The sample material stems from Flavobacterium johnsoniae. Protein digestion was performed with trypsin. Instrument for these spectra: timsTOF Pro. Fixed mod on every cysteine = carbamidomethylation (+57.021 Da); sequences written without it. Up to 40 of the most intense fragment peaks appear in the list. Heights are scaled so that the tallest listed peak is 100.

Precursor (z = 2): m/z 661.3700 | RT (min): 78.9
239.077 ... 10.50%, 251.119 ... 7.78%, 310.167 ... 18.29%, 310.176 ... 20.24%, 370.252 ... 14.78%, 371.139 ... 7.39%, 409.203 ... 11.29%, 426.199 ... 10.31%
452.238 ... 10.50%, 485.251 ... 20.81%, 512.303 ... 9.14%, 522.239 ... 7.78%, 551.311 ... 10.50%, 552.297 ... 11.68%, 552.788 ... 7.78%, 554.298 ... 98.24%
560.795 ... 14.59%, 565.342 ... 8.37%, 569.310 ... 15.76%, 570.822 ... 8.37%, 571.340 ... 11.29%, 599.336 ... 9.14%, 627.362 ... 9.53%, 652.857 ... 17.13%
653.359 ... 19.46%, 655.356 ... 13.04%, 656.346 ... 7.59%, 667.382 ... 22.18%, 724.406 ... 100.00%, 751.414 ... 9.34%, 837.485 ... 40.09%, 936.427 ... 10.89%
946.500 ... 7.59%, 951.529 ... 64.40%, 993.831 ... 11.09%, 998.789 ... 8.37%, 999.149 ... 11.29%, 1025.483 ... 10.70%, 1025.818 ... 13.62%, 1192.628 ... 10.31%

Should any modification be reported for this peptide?
None.

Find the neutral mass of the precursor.
Neutral mass = 2 × (m/z − 1.00728) = 1320.725 Da.

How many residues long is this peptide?
A total of 11 residues.

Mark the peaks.
y2: 310.176
b4: 485.251
y4: 554.298
y9-NH3++: 560.795
y9++: 569.310
a6: 627.362
prec-NH3++: 652.857
prec-NH3++ isotope: 653.359
b6: 655.356
y5: 667.382
y6: 724.406
b7-NH3: 751.414
y7: 837.485
y8: 951.529

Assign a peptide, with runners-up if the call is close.
IAWNLGLPFYK (99%)

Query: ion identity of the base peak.
m/z 724.406, ion y6, the last 6 residues (GLPFYK), charge 1+.